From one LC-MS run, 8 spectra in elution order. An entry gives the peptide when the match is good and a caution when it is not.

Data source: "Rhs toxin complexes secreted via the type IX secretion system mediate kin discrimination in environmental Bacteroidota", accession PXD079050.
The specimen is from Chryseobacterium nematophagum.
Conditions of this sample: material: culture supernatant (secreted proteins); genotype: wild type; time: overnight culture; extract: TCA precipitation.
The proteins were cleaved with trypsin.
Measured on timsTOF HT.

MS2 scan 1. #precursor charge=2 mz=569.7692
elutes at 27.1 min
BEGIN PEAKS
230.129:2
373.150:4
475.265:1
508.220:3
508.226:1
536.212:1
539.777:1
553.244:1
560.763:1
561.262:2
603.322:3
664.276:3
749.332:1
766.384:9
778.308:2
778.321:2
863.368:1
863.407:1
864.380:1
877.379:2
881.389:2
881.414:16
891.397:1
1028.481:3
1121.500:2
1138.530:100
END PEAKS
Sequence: unidentified

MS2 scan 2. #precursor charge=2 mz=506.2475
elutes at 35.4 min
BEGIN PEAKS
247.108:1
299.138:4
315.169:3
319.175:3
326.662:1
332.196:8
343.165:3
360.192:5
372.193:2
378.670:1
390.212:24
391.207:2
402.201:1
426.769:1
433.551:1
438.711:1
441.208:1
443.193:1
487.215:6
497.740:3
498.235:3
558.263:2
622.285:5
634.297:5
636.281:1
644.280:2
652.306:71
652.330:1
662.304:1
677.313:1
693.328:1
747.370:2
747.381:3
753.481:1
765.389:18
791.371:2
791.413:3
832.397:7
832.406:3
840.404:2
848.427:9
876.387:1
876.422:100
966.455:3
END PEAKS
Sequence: YT[Dehydrated]LFDASGR
Match confidence: good
Peak labels: 247.108 (b2+) | 319.175 (y3+) | 326.662 (y6++) | 332.196 (a3+) | 360.192 (b3+) | 372.193 (y4-H2O+) | 390.212 (y4+) | 497.740 (p-NH3++) | 622.285 (b5+) | 634.297 (y6-H2O+) | 652.306 (y6+) | 693.328 (b6+) | 747.381 (y7-H2O+) | 765.389 (y7+) | 848.427 (y8+)

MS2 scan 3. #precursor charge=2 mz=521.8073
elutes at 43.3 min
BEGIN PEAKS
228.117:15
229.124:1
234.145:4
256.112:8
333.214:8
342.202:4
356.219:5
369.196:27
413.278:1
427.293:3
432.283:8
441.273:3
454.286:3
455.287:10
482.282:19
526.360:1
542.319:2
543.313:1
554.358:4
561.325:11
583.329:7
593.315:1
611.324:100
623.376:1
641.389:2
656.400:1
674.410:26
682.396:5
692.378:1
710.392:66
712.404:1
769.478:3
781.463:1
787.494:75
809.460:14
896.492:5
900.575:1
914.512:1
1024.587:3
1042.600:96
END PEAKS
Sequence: not identified

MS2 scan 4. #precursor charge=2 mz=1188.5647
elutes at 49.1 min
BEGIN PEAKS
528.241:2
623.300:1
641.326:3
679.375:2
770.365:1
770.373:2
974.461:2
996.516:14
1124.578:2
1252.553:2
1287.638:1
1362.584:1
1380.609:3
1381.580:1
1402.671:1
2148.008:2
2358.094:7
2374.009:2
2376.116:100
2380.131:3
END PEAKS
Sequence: IDNGQIEGFDYQPGYEYVLR
Match confidence: good
Peak labels: 528.241 (b5+) | 641.326 (b6+) | 679.375 (y5+) | 770.365 (b7+) | 974.461 (b9+) | 996.516 (y8+) | 1124.578 (y9+) | 1252.553 (b11+) | 1287.638 (y10+) | 1380.609 (b12+) | 1402.671 (y11+) | 2148.008 (y18+) | 2376.116 (p+)

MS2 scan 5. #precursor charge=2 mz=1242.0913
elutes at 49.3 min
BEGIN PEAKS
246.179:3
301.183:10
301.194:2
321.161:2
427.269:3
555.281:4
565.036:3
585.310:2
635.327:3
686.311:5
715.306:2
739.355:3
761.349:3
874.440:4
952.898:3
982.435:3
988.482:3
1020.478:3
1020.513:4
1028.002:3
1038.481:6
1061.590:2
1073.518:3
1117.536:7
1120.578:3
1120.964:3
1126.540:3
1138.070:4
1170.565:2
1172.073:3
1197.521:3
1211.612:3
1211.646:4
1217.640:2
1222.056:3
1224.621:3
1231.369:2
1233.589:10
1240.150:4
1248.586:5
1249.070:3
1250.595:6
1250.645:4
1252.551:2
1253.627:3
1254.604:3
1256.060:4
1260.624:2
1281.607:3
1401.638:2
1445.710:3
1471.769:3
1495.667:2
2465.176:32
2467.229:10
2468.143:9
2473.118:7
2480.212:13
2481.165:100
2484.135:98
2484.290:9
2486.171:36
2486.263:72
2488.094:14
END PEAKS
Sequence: unidentified

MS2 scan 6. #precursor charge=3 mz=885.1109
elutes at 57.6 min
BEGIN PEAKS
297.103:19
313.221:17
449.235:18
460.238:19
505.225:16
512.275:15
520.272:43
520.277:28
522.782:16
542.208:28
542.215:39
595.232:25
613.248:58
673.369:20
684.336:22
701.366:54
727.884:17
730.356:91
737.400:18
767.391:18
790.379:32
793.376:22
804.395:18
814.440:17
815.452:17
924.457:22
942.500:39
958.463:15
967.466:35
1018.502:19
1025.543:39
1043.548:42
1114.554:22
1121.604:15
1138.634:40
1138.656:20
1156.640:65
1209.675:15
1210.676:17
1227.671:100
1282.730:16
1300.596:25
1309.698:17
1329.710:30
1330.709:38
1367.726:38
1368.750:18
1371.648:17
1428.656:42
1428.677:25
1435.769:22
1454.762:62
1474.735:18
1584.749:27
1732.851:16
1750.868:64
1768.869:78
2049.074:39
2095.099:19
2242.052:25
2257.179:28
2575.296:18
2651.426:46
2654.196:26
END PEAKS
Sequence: YIGPNGVLQTLAADQYDVWSN[Deamidated]TVK
Match confidence: tentative
Runners-up: YIGPNGVLQTLAADQ[Deamidated]YDVWSNTVK, speculative; YIGPNGVLQTLAADQYDVWSNTVK with an M+1 precursor, speculative
The 1 Da shift has two readings: isotope or deamidation.
Peak labels (first sequence): 673.369 (a7+) | 684.336 (b7-NH3+) | 701.366 (b7+) | 814.440 (b8+) | 942.500 (b9+) | 1025.543 (b10-H2O+) | 1043.548 (b10+) | 1138.634 (b11-H2O+) | 1156.640 (b11+) | 1209.675 (b12-H2O+) | 1210.676 (b12-H2O+ M+1) | 1227.671 (b12+)

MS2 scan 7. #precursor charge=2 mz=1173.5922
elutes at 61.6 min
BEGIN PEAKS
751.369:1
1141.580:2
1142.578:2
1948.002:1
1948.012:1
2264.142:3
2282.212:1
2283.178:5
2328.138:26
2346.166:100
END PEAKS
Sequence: QGVDADINGLRQVLDNLTM[Oxidation]EK with an M+1 precursor
Match confidence: tentative
Runners-up: QGVDADIN[Deamidated]GLRQVLDNLTM[Oxidation]EK, speculative
Peak labels (first sequence): 751.369 (y6+)

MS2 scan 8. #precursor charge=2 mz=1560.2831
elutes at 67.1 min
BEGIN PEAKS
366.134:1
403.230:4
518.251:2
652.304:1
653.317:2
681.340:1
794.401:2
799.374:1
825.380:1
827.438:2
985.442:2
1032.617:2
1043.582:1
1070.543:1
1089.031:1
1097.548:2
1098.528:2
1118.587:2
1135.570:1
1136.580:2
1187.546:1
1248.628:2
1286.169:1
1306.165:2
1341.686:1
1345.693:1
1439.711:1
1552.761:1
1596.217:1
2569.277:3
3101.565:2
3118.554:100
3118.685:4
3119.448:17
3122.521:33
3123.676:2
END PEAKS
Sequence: AGFYGGVFAN[Deamidated]IPVASSFSVQPEVLYN[Deamidated]GAGAK
Match confidence: speculative
Runners-up: AGFYGGVFAN[Deamidated]IPVASSFSVQPEVLYNGAGAK with an M+1 precursor, speculative; AGFYGGVFANIPVASSFSVQPEVLYN[Deamidated]GAGAK with an M+1 precursor, speculative
The 1 Da shift has two readings: isotope or deamidation.
Peak labels (first sequence): 403.230 (y5+) | 518.251 (y6+) | 652.304 (b7+) | 794.401 (y8+) | 799.374 (b8+) | 985.442 (b10+) | 1098.528 (b11+)